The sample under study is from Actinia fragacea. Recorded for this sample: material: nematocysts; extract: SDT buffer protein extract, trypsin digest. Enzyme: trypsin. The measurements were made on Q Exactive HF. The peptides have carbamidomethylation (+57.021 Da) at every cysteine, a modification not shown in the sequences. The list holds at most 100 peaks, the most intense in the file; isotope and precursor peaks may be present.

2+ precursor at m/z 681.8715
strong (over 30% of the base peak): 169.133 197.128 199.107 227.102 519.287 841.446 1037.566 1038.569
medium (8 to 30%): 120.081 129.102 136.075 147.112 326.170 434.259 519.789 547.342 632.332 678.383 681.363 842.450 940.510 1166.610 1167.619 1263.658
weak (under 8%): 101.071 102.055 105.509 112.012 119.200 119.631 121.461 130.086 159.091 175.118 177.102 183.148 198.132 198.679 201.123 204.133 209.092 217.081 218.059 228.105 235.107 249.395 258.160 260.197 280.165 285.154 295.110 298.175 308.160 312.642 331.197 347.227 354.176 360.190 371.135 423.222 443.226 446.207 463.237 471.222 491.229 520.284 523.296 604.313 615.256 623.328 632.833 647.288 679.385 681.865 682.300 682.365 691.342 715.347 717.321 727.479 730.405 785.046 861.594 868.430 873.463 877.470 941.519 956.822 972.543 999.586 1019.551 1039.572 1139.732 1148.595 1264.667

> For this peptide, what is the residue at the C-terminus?
It is lysine (K).

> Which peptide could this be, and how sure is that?
VPEPVYMISSLK 0.99

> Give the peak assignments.
- 147.112: y1+
- 260.197: y2+
- 347.227: y3+
- 434.259: y4+
- 547.342: y5+
- 678.383: y6+
- 841.446: y7+
- 940.510: y8+
- 1037.566: y9+
- 519.287: y9++
- 1166.610: y10+
- 1263.658: y11+
- 632.332: y11++
- 197.128: b2+
- 326.170: b3+
- 423.222: b4+
- 129.102: y1-H2O+
- 130.086: y1-NH3+
- 1019.551: y9-H2O+
- 1148.595: y10-H2O+
- 623.328: y11-H2O++
- 308.160: b3-H2O+
- 169.133: a2+
- 298.175: a3+
- 681.865: precursor++
- 199.107: int PE-CO
- 201.123: int IS
- 209.092: int PE-H2O
- 227.102: int PE
- 295.110: int YM
- 360.190: int PVY
- 491.229: int PVYM
- 604.313: int PVYMI
- 691.342: int PVYMIS
- 717.321: int PEPVYM
- 102.055: imm E
- 136.075: imm Y
- 198.132: b2+ isotope
- 228.105: int PE isotope
- 519.789: y9++ isotope
- 632.833: y11++ isotope
- 679.385: y6+ isotope
- 682.365: precursor++ isotope
- 842.450: y7+ isotope
- 941.519: y8+ isotope
- 1038.569: y9+ isotope
- 1039.572: y9+ 2nd isotope
- 1167.619: y10+ isotope
- 1264.667: y11+ isotope

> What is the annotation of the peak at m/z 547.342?
m/z: 547.342 | Ion: y5+ | Description: the last 5 residues (ISSLK), charge 1+

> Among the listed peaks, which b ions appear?
b2, b3 and b4.

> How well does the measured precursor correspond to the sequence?
Against the calculated m/z of 681.8705, the error is +1.4 ppm.

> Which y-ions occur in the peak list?
y1, y2, y3, y4, y5, y6, y7, y8, y9, y10 and y11.